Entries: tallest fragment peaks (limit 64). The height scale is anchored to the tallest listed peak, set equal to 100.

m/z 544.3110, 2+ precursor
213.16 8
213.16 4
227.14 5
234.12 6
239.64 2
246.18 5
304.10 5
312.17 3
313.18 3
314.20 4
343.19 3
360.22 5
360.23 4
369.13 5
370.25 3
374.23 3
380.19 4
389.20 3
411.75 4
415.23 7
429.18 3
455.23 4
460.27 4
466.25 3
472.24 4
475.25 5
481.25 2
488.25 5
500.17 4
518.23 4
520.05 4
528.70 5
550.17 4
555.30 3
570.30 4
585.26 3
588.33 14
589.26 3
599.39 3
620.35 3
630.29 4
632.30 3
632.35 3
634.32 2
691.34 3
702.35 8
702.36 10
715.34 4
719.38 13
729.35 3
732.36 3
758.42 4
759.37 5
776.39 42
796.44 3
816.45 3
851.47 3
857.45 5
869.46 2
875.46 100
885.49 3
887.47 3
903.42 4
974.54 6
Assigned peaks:
246.18,y2 +VK
360.23,y3 +N
475.25,y4 +D
588.33,y5 +L
719.38,y6 +M
776.39,y7 +G
875.46,y8 +V
974.54,y9 +V
213.16,b2 +LV
343.19,y3-NH3
702.35,y6-NH3
759.37,y7-NH3
380.19,y7-NH3++
857.45,y8-H2O
Top hit: LVVGMLDNVK, probability 0.99
Modifications: none | Chemical formula: C48H86N12O14S | Precursor error: -3.0 ppm | Share of listed intensity explained: 54% | Bonds covered: 8 of 9 | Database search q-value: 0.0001 | Species: Caulobacter vibrioides | Observed mass: 1086.607 Da

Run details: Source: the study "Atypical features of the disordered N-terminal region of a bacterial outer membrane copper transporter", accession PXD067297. The sample comes from Caulobacter vibrioides NA1000. Conditions of this sample: strain: NA1000; medium: PYE. Digestion was done with trypsin. The peptides were measured on timsTOF Pro.